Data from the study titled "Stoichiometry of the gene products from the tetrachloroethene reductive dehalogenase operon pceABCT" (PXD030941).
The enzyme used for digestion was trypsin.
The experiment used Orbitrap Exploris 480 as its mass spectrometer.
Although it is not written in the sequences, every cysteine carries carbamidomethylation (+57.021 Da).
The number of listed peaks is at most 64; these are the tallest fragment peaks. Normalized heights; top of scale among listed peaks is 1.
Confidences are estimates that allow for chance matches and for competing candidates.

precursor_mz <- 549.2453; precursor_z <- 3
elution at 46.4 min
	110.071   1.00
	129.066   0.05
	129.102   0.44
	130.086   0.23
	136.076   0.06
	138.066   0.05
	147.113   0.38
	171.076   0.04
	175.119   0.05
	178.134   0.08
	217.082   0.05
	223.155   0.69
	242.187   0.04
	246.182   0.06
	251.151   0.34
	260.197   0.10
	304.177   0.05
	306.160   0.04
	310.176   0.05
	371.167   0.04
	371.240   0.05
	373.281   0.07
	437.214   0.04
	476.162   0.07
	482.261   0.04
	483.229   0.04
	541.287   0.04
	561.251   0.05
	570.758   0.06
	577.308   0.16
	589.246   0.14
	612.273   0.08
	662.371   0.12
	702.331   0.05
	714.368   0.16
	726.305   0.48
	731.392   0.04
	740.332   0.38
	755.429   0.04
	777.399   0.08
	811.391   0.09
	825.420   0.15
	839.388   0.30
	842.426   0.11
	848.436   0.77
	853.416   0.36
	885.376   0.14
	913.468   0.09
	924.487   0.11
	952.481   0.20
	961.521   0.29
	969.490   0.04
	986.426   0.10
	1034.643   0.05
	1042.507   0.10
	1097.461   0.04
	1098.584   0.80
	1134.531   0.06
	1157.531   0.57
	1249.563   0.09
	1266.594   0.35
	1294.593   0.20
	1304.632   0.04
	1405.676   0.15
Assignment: RSGYLHQAEDHMMA
Certainty: 98%
Precursor mass error: +0.2 ppm
Explained intensity: 26%
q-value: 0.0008
Measured neutral mass: 1644.714 Da
Specificity: one end was not made by the enzyme
Fragment matches: Imm-H (110.071); Imm-Y (136.076); b(10)-17^2 (570.758); b(5) (577.308); b(6) (714.368); b(7) (842.426); b(8) (913.468); b(9) (1042.507); b(10) (1157.531); a(11) (1266.594); b(11) (1294.593)